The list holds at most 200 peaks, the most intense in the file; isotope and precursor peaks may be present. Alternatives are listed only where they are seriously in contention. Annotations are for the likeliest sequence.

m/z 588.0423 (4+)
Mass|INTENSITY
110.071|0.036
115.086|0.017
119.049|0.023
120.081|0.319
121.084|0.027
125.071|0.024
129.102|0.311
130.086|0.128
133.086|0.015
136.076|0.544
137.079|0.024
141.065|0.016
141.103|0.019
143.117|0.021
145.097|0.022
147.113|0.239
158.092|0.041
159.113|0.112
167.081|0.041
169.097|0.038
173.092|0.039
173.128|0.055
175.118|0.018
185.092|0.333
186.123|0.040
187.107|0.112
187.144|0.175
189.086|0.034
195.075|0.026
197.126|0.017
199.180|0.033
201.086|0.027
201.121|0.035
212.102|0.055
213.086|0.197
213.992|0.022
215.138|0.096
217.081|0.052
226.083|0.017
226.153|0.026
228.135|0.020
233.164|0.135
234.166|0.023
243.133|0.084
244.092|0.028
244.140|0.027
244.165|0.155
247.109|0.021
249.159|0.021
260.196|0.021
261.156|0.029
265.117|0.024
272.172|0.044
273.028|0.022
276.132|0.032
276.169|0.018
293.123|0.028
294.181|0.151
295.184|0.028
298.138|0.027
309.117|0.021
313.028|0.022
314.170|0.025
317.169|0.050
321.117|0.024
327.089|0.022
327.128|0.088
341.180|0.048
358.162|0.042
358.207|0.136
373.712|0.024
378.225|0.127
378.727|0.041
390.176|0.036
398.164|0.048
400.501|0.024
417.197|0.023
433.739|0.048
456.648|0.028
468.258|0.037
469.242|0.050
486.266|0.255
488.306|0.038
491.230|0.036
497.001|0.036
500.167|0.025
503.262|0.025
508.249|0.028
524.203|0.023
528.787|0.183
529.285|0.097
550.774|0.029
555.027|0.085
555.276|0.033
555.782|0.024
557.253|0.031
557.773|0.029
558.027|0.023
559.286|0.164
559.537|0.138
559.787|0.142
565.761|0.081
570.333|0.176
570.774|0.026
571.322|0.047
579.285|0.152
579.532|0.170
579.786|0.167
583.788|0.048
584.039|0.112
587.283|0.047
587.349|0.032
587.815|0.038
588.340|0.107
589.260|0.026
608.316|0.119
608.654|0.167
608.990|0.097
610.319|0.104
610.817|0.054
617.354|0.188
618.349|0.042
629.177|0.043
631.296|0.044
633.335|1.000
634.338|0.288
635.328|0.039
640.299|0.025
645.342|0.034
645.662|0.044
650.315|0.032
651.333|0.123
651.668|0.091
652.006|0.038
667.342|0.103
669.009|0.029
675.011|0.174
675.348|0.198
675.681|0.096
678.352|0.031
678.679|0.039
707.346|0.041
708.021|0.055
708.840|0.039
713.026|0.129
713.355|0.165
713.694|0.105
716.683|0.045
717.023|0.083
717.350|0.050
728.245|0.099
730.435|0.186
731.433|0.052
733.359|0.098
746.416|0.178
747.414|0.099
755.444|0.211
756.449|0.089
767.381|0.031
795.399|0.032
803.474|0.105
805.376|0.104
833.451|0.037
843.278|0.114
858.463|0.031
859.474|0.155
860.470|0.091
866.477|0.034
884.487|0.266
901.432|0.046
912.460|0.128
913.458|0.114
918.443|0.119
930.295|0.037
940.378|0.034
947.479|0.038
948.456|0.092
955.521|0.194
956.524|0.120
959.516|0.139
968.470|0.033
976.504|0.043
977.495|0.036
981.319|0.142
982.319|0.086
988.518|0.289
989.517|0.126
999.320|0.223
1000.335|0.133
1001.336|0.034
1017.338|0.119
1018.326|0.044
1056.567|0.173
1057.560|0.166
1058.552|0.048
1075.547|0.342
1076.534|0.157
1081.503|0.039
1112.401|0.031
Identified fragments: 147.113 y1, 294.181 y2, 570.333 y4, 755.444 y6, 378.225 y6^2, 884.487 y7, 955.521 y8, 1056.567 y9, 528.787 y9^2, 610.319 y10^2, 608.316 y15^3, 976.504 y16^2, 651.333 y16^3, 675.011 y17^3, 713.026 y18^3, 559.286 y19^4, 213.086 b2, 327.128 b3, 398.164 b4, 565.761 b10^2, 129.102 y1-H2O, 130.086 y1-NH3, 276.169 y2-H2O, 866.477 y7-H2O, 433.739 y7-H2O^2, 195.075 b2-H2O, 309.117 b3-H2O, 557.253 b10-NH3^2, 185.092 a2, 583.788 precursor-NH3^4, 120.081 immonium F, 136.076 immonium Y, 121.084 immonium F+i, 137.079 immonium Y+i, 295.184 y2+i, 378.727 y6^2+i, 529.285 y9^2+i, 559.537 y19^4+i, 559.787 y19^4+2i, 584.039 precursor-NH3^4+i, 608.654 y15^3+i, 608.990 y15^3+2i, 610.817 y10^2+i, 651.668 y16^3+i, 652.006 y16^3+2i, 675.348 y17^3+i, 675.681 y17^3+2i, 713.355 y18^3+i, 713.694 y18^3+2i, 756.449 y6+i, 956.524 y8+i
Candidate: DPNAEGRYNLYTAEGKYIFK
Confidence: near certain, 99%
Backbone bonds with an ion: 13 of 19
Protein match: Activating signal cointegrator 1 complex subunit 1 (ASCC1, Q8N9N2)
Residues whose order the peaks leave open: G6-L10, G15-K16, Y17-I18

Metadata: In terms of species, the sample is from Homo sapiens. Digestion: trypsin. The fragments were produced by HCD.